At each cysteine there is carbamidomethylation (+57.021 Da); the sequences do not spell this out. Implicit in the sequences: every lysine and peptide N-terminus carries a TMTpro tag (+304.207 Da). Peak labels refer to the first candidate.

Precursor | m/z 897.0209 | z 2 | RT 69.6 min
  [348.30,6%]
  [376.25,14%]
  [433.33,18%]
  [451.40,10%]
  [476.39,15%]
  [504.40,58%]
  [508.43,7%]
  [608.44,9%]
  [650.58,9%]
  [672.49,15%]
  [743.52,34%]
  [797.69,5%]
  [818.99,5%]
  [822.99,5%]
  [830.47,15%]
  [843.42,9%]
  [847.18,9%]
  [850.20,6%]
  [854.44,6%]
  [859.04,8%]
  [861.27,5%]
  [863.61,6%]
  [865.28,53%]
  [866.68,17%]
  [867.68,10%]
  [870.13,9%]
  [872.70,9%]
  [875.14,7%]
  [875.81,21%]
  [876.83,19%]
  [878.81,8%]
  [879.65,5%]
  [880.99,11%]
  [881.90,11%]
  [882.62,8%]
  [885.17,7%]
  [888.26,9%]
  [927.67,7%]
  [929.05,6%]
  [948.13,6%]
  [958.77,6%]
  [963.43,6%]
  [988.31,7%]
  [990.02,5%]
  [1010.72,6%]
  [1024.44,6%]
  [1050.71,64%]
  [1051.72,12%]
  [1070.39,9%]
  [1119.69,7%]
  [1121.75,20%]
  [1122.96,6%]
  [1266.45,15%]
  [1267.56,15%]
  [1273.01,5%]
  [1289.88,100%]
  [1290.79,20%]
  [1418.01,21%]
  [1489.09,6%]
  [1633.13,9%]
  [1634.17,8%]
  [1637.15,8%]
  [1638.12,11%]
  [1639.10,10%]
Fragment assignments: y8 = 866.68, y10 +PS = 1050.71, y13 +PAA = 1289.88, y15 +GA = 1418.01, b1 +A = 376.25, b2 +G = 433.33, b3 +A = 504.40, b6 +PAA = 743.52, b8 +PS = 927.67, a1 = 348.30, a3 = 476.39, y6 or b5 = 672.49, y11 or b10 = 1121.75, p-H2O 2+ = 888.26, y8 iso1 = 867.68, y10 iso1 = 1051.72, y13 iso1 = 1290.79
Candidates:
1) AGAPAAPSPPALELAR - 0.99
Modified residues: only the fixed ones; Precursor error: +5.8 ppm; Protein match: Xyloside xylosyltransferase 1 (XXYLT1, Q8NBI6); Protein positions: 60-75; Neutral mass: 1792.027 Da; Stretches of unproven order: P4-A6, P7-S8, P9-R16

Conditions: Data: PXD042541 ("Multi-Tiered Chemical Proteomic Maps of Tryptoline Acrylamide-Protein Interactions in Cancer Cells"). Organism(s): Homo sapiens. Human cancer cells treated with alkynylated stereoprobes; labelled proteins enriched and analysed by multiplexed chemoproteomic LC-MS/MS on Orbitrap Fusion/Eclipse. Conditions of this sample: strain: Ramos; material: cells. Digestion enzyme: trypsin. Note that fragmentation was by CID. The fragment scans are low resolution (about ±0.5 m/z).